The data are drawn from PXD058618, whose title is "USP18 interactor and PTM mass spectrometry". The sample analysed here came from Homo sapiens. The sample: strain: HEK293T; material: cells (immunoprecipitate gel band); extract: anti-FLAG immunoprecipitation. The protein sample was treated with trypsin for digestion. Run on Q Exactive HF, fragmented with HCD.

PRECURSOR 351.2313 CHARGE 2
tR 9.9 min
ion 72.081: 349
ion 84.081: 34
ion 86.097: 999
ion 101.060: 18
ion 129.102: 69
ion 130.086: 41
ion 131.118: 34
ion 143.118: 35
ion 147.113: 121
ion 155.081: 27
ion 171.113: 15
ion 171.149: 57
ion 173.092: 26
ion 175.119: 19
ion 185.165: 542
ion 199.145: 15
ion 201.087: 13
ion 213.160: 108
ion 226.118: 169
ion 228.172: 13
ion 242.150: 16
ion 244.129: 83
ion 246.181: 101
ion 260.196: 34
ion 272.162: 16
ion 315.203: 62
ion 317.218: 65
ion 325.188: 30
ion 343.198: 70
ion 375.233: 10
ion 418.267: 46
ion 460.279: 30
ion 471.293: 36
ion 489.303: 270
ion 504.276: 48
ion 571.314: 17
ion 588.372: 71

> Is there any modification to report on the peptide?
No, none.

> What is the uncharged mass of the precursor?
Evaluating 2 × (m/z − 1.00728) gives 700.448 Da.

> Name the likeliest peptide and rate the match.
LVATAVK (very strong)

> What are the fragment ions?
{"72.08": "imm V", "84.08": "imm K-NH3", "86.10": "imm L/I", "129.10": "y1-H2O+", "130.09": "y1-NH3+", "143.12": "int. VA-CO", "147.11": "y1+", "155.08": "int. AT-H2O", "171.11": "int. VA", "173.09": "int. AT", "185.17": "a2+", "213.16": "b2+", "226.12": "int. ATA-H2O", "228.17": "y2-H2O+", "244.13": "int. ATA", "246.18": "y2+", "272.16": "int. VAT", "317.22": "y3+", "343.20": "int. VATA", "418.27": "y4+", "471.29": "y5-H2O+", "489.30": "y5+", "588.37": "y6+"}

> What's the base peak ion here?
The ion imm L/I gives the peak at m/z 86.097; it corresponds to the immonium ion of leucine or isoleucine.